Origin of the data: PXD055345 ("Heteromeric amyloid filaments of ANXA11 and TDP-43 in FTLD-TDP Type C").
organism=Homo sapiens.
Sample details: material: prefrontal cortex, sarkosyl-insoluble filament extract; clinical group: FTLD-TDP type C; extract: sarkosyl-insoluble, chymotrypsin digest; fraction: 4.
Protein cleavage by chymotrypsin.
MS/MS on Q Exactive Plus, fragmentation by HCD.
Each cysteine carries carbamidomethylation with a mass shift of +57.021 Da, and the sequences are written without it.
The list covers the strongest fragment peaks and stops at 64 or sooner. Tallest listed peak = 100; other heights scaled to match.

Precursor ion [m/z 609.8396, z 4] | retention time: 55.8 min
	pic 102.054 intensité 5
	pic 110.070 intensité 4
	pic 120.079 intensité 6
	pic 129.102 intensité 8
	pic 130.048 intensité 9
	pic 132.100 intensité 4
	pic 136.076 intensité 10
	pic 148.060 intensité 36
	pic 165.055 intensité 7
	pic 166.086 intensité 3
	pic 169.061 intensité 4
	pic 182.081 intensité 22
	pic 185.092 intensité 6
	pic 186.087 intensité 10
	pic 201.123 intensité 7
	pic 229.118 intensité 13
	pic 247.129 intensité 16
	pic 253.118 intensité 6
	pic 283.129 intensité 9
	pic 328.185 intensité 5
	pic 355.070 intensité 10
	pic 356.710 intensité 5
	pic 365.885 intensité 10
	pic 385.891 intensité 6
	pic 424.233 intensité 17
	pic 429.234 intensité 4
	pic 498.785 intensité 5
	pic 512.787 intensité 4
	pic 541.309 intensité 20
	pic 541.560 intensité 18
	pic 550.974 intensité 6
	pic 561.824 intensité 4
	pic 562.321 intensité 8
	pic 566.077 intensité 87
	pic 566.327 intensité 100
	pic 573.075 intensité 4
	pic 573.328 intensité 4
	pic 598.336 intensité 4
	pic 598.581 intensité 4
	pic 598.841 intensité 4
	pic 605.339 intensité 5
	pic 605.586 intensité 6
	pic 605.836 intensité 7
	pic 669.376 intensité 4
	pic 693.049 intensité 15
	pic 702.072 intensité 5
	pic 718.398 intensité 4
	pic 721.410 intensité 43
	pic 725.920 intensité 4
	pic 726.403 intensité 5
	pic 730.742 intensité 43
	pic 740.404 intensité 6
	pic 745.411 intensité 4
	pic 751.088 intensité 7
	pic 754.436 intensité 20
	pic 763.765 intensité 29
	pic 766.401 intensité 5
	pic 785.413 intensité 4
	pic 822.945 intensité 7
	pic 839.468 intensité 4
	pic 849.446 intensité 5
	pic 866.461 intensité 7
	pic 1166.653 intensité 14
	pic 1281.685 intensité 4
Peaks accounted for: 148.06 y1; 247.13 y2; 385.89 y11^3+; 424.23 y12^3+; 751.09 y21^3+; 186.09 b2; 740.40 b7; 839.47 b8; 1166.65 b11; 1281.69 b12; 550.97 b15^3+; 693.05 b20^3+; 730.74 b21^3+; 763.77 b22^3+; 130.05 y1-18; 229.12 y2-18; 169.06 b2-17; 605.34 parent-18^4+; 605.59 parent-17^4+; 185.09 int(PS); 328.19 int(IVD); 102.05 imm E; 605.84 parent-17^4+ iso1
Likeliest peptide: GQVERAVVIVDDRGRPSGKGIVE
Probability: 90%
Theoretical neutral mass: 2435.3245 Da
Mass error: +2.0 ppm
Intensity explained: 35%
Bond coverage: 9 of 22
Species: Homo sapiens
Neutral mass: 2435.329 Da
Cleavage: one end was not made by the enzyme